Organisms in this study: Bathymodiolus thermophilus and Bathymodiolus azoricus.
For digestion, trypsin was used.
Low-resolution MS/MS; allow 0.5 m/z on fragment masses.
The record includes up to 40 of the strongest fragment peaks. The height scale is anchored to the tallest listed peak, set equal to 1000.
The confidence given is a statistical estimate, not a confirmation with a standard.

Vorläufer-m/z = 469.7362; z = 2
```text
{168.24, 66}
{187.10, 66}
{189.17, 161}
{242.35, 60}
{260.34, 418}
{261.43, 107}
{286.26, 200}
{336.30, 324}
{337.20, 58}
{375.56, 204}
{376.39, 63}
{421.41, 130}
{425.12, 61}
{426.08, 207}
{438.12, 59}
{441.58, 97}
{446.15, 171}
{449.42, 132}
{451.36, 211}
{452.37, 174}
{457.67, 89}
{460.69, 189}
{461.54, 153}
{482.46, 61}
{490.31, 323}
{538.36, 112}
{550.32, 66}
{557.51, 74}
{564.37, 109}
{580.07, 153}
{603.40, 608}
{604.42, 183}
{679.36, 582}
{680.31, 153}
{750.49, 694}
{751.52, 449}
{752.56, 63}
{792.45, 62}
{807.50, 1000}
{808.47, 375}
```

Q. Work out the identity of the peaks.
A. 189.17 (b2) | 242.35 (y2-H2O) | 260.34 (y2) | 336.30 (b3) | 449.42 (b4) | 460.69 (prec-H2O²⁺) | 490.31 (y4) | 564.37 (b5) | 603.40 (y5) | 604.42 (y5+i) | 679.36 (b6) | 680.31 (b6+i) | 750.49 (y6) | 792.45 (b7) | 807.50 (y7) | 808.47 (y7+i)

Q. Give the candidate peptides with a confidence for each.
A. MGFIDDIK
Confidence: 0.99

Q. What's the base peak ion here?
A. m/z 807.50 is identified as y7, representing the last 7 residues (GFIDDIK), charge 1+.